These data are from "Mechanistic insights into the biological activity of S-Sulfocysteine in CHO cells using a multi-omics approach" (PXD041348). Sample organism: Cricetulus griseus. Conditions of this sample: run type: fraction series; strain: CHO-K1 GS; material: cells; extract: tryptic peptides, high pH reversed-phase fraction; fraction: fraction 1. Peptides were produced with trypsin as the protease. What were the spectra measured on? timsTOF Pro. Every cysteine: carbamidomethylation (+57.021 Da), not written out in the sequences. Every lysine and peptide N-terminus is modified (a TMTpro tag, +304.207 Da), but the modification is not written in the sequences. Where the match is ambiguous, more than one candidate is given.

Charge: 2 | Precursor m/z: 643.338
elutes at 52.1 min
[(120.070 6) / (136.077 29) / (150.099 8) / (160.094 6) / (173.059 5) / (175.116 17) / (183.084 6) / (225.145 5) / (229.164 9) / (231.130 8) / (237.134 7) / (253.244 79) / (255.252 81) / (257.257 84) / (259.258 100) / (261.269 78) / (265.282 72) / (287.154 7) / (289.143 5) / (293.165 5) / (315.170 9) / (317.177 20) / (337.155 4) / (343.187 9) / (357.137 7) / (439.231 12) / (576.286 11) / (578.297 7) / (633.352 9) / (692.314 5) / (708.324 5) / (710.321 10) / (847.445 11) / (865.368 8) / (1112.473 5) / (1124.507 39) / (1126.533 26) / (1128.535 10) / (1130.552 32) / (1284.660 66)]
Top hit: no confident match
Measured neutral mass: 1284.661 Da